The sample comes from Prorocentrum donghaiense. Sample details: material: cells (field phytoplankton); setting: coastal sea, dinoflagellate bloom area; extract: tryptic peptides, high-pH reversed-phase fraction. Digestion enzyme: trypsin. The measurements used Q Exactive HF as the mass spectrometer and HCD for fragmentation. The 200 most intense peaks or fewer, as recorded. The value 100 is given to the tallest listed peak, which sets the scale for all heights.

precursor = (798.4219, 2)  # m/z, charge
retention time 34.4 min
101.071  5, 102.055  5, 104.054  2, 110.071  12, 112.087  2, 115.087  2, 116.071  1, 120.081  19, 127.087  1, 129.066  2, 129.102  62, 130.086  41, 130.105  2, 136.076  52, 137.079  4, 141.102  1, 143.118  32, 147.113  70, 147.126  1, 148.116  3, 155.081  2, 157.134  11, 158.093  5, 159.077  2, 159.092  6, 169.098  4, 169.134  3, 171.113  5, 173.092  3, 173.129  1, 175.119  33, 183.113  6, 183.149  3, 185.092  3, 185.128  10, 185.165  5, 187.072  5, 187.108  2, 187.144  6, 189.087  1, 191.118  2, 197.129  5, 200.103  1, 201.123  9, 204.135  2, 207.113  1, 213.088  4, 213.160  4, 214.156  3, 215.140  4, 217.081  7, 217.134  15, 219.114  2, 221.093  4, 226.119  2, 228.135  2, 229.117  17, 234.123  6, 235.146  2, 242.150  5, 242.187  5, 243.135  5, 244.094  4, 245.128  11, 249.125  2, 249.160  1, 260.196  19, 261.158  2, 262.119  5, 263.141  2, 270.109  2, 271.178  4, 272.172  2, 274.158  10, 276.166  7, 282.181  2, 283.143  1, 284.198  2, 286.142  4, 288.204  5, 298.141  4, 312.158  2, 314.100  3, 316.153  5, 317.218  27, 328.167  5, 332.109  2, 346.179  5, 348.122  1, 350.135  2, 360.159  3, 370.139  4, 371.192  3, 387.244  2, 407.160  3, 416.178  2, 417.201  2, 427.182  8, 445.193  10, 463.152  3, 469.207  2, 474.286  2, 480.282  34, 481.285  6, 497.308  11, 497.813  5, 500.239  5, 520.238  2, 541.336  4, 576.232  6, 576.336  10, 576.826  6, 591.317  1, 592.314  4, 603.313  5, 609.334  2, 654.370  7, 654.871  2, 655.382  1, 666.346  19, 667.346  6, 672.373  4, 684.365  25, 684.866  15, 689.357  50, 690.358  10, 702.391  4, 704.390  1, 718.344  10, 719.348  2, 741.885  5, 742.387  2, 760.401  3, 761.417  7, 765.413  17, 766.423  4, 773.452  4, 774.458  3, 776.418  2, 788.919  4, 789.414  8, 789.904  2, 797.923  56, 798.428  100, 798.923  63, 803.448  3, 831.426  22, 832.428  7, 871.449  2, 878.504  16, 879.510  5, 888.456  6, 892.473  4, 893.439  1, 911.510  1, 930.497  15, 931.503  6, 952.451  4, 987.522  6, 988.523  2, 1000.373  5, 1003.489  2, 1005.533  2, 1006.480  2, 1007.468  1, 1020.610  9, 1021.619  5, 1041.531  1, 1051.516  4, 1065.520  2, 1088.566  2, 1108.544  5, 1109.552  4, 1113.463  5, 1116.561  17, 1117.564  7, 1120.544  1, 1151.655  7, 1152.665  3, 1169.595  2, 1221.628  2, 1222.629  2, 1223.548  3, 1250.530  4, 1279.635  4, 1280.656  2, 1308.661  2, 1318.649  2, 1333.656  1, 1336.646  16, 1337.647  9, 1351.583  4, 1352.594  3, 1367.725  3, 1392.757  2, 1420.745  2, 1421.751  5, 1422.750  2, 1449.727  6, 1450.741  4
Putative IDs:
#1 LDSEMK[Methyl]IVGEYGLK, probability 90%
Formula: C71H118N16O23S | Calculated mass: 1594.8276 Da | Intensity explained: 51% | Neutral mass: 1594.829 Da | Residues whose order the peaks leave open: none
Labelled peaks: 147.113 is y1 | 260.196 is y2 | 317.218 is y3 | 480.282 is y4 | 666.346 is y6 | 765.413 is y7 | 878.504 is y8 | 1020.610 is y9 | 1151.655 is y10 | 576.336 is y10^2 | 1367.725 is y12 | 684.365 is y12^2 | 741.885 is y13^2 | 229.117 is b2 | 316.153 is b3 | 445.193 is b4 | 576.232 is b5 | 718.344 is b6 | 831.426 is b7 | 930.497 is b8 | 987.522 is b9 | 1116.561 is b10 | 1279.635 is b11 | 1336.646 is b12 | 1449.727 is b13 | 129.102 is y1-H2O | 130.086 is y1-NH3 | 242.187 is y2-H2O | 591.317 is y5-H2O | 298.141 is b3-H2O | 427.182 is b4-H2O | 1318.649 is b12-H2O | 201.123 is a2 | 417.201 is a4 | 1088.566 is a10 | 789.414 is parent-H2O^2 | 789.904 is parent-NH3^2 | 143.118 is internal-GL-CO | 159.077 is internal-GE-CO | 171.113 is internal-GL | 185.165 is internal-IV-CO | 187.072 is internal-GE | 189.087 is internal-SE-CO | 213.160 is internal-IV | 217.081 is internal-SE | 221.093 is internal-YG | 274.158 is internal-MK[Methyl] | 286.142 is internal-VGE | 314.100 is internal-DSE-H2O | 332.109 is internal-DSE | 348.122 is internal-SEM | 350.135 is internal-GEY | 387.244 is internal-MK[Methyl]I | 463.152 is internal-DSEM | 102.055 is E immonium | 104.054 is M immonium | 136.076 is Y immonium | 130.105 is y1-H2O+i | 137.079 is Y immonium+i | 148.116 is y1+i | 481.285 is y4+i | 667.346 is y6+i | 684.866 is y12^2+i | 719.348 is b6+i | 742.387 is y13^2+i | 766.423 is y7+i | 832.428 is b7+i | 879.510 is y8+i | 931.503 is b8+i | 988.523 is b9+i | 1021.619 is y9+i | 1117.564 is b10+i | 1152.665 is y10+i | 1337.647 is b12+i | 1450.741 is b13+i